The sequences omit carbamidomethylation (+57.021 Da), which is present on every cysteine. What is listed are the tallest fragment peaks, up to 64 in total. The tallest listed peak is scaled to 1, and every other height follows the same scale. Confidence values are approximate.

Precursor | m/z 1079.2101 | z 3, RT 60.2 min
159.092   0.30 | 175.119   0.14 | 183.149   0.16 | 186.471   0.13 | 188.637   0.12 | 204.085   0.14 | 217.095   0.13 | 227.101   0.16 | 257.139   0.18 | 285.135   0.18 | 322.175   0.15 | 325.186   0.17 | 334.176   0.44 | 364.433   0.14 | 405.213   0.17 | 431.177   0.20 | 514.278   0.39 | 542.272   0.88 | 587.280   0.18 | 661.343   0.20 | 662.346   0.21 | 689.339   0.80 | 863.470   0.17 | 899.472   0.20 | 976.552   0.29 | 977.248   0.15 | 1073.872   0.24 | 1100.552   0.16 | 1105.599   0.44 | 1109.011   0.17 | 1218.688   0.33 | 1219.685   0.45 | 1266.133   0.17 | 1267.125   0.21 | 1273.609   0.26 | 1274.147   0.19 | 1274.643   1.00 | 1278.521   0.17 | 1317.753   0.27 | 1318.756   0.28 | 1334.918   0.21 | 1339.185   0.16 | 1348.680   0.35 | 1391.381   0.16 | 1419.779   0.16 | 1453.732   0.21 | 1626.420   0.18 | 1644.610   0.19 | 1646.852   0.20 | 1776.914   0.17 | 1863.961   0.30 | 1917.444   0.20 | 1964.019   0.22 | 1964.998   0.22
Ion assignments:
b5	542.272
b6	689.339
y10 iso1	1219.685
b3	334.176
y9	1105.599
a5	514.278
y10	1218.688
y8	976.552
y11 iso1	1318.756
y11	1317.753
y17	1964.019
a6	661.343
b8	899.472
y22(2+)	1274.147
b10(2+)	587.280
int(PIN)	325.186
b4	405.213
y7	863.470
Top hit: AVYAHFPINCVTSENNTVIEIRNFLGEK [0.90]
Formula: C144H223N39O44S
Calculated mass: 3234.6132 Da
Precursor mass error: -1.5 ppm
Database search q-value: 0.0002
Precursor neutral mass: 3234.608 Da
Stretches of unproven order: A1-Y3, P7-I8, N9-C10, T12-T17, R22-K28

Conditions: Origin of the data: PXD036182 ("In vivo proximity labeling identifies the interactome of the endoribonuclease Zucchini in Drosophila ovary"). The sample originates from Drosophila melanogaster. Recorded for this sample: material: ovary; extract: streptavidin-enriched biotinylated peptides. Proteins were subjected to digestion with trypsin. The fragmentation method was HCD, and the measurements were made on Orbitrap Eclipse.